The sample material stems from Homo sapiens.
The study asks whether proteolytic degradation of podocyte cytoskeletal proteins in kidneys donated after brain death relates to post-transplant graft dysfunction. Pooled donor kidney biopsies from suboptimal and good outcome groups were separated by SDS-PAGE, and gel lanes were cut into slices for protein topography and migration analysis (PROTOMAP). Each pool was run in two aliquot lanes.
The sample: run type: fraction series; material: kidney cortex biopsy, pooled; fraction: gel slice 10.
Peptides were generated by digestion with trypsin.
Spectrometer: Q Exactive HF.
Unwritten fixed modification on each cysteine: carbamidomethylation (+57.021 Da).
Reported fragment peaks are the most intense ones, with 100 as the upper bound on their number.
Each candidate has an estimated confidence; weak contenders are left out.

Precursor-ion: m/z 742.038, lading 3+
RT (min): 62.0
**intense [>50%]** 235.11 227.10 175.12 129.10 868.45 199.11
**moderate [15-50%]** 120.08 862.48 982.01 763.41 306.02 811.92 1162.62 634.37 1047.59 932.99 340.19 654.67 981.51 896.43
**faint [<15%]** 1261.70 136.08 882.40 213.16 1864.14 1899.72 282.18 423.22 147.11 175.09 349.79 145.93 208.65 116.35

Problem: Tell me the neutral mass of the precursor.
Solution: A neutral mass of 2223.092 Da follows from (m/z − 1.00728) × 3.

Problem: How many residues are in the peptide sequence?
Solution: Length: 19 residues.

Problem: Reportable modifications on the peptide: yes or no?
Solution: Negative.

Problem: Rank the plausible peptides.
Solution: DFPELTMEVDGKVESIMKR (0.99)

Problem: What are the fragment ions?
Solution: imm(F) at 120.08, y1 at 175.12, int PE-CO at 199.11, int PE at 227.10, a2 at 235.11, int PEL at 340.19, y5 at 634.37, y17^3 at 654.67, y6 at 763.41, y14^2 at 811.92, y7 at 862.48, y15^2 at 868.45, y16^2 at 932.99, y17^2 at 981.51, y9 at 1047.59, y10 at 1162.62, y11 at 1261.70